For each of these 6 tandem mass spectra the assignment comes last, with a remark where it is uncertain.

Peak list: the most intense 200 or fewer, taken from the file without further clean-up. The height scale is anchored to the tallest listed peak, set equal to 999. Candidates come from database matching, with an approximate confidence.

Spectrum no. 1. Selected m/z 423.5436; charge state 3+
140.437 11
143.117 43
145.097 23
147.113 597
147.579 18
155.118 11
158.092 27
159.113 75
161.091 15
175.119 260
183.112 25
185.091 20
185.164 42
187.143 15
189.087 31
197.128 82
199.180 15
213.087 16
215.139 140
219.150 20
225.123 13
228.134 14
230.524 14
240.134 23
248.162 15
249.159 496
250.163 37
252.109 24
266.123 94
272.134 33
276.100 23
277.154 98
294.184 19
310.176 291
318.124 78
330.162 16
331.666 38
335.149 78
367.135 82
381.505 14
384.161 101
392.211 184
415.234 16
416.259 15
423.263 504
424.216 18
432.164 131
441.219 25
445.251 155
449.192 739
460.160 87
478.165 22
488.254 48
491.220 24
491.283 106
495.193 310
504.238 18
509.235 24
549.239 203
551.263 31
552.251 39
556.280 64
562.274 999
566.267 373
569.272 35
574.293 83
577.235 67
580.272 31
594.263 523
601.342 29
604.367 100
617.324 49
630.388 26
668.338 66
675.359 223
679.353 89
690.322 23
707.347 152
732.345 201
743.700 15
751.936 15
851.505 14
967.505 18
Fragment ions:
y1-NH3 158.092
y1 175.119
int. QV 228.134
int. HQ 266.123
y2-NH3 318.124
y2 335.149
b3 367.135
y3-NH3 432.164
y3 449.192
b4-NH3 478.165
b4 495.193
y4 562.274
a5 566.267
y9-NH3^2+ 569.272
b5-NH3 577.235
b5 594.263
y5 675.359
a6 679.353
b6-NH3 690.322
b6 707.347
Rank 1: NN(deam)HQVLINC(cam)R (moderate) or N(deam)NHQVLINC(cam)R (very low)
These differ only in where the modification sits.
Precursor neutral mass: 1267.609 Da

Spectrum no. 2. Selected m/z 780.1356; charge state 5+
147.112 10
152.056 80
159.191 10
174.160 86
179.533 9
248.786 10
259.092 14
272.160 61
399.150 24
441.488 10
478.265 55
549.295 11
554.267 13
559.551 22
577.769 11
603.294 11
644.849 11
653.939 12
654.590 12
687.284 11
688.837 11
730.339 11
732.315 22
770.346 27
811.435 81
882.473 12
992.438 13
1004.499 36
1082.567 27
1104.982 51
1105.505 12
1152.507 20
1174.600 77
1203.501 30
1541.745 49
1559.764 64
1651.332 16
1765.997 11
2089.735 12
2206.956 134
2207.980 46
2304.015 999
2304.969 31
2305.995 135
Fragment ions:
y1 147.112
int. EE 259.092
int. PEGD 399.150
b5-H2O 554.267
b6 732.315
y20^2+ 1152.507
b10 1203.501
y19 2206.956
y20 2304.015
Rank 1: AYHTVC(cam)IDENMEEPPEGDWSC(cam)AHC(cam)IEHGPEVVK via the M+1 peak (low)
Precursor neutral mass: 3895.642 Da (M+1 peak)

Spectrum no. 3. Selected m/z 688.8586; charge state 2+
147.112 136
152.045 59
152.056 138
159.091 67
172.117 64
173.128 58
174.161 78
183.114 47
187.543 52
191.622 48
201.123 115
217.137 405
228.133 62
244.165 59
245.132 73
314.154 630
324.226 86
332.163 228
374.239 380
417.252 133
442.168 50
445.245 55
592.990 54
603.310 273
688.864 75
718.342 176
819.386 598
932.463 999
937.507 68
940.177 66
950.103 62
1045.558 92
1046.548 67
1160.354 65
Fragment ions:
y1 147.112
a2 173.128
b2-H2O 183.114
b2 201.123
int. MI-CO 217.137
int. NI 228.133
int. MI 245.132
b3-H2O 314.154
b3 332.163
y3 374.239
a4 417.252
b4 445.245
y5 603.310
y6 718.342
y7 819.386
y8 932.463
y9 1045.558
Rank 1: LSMILTDNN(deam)NIK (high) or LSMILTDN(deam)NNIK (very low)
These differ only in where the modification sits.
Chemical formula: C58H101N15O21S
Calculated monoisotopic mass: 1375.7017 Da
Mass error: +0.7 ppm
Precursor neutral mass: 1375.703 Da
Order not shown by the fragments: L1-S2, N8-N9, N10-I11

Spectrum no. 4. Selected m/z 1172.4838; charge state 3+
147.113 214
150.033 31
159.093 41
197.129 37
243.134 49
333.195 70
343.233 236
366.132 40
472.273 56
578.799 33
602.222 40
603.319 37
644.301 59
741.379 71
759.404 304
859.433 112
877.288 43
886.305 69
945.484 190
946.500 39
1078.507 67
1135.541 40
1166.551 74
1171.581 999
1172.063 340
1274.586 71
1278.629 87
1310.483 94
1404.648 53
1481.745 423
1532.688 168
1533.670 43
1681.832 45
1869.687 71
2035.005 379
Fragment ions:
y1 147.113
immonium W 159.093
int. PV 197.129
int. IE 243.134
y3 343.233
y4 472.273
y5 603.319
y7 759.404
b15-NH3^2+ 877.288
y8 945.484
y11 1274.586
b11 1310.483
y13 1532.688
b16 1869.687
Rank 1: DGYRSENEDDEDDDDVIEEDDVWGVMEPVK via the M+1 peak (high)
Chemical formula: C145H212N36O64S
Calculated monoisotopic mass: 3513.4162 Da
Precursor neutral mass: 3514.430 Da (M+1 peak)
Order not shown by the fragments: D1-E11, D12-V16, D20-V22, G24-V25, P28-V29

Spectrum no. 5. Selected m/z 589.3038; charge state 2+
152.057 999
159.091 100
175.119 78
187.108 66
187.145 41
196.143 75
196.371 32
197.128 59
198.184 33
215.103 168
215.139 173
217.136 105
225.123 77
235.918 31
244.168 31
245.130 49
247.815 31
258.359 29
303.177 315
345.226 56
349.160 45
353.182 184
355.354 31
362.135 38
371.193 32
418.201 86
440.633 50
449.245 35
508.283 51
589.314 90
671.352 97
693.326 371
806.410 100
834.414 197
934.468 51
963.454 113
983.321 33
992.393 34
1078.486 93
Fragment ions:
y1 175.119
a2 215.139
b2-H2O 225.123
y2 303.177
b3-H2O 353.182
b3 371.193
y3 418.201
y5 693.326
y6 806.410
y7 934.468
Rank 1: EIQIFQDQR via the M+1 peak (very high)
Chemical formula: C51H81N15O17
Calculated monoisotopic mass: 1175.5935 Da
Precursor neutral mass: 1176.593 Da (M+1 peak)
Order not shown by the fragments: E1-I2, F5-Q6

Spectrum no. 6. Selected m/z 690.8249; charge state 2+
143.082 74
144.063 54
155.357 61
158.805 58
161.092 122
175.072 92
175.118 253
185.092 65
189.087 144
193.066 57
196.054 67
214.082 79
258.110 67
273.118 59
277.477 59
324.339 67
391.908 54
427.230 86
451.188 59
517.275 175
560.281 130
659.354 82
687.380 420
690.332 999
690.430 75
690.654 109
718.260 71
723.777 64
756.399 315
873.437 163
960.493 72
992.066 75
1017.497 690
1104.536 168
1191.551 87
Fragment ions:
a2 161.092
int. SS 175.072
y1 175.118
b2 189.087
b3-H2O 258.110
y4 517.275
y6 687.380
y8 873.437
y9 960.493
y10 1017.497
y11 1104.536
y12 1191.551
Rank 1: TSSSGSGEGIENVR via the M+1 peak (very high)
Chemical formula: C53H90N18O25
Calculated monoisotopic mass: 1378.6325 Da
Precursor neutral mass: 1379.635 Da (M+1 peak)
Order not shown by the fragments: T1-S2, G7-E8, G9-I10, E11-V13

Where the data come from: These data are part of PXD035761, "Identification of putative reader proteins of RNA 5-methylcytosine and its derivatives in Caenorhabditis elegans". Taxonomy: Caenorhabditis elegans. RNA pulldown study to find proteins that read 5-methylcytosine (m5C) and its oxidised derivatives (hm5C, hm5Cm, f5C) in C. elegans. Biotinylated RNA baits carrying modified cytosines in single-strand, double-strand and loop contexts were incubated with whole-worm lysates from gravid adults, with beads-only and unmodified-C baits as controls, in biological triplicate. Cleavage enzyme: trypsin. Instrument used: Q Exactive. Fragments with a clear isotope pattern were recalculated as singly charged ions.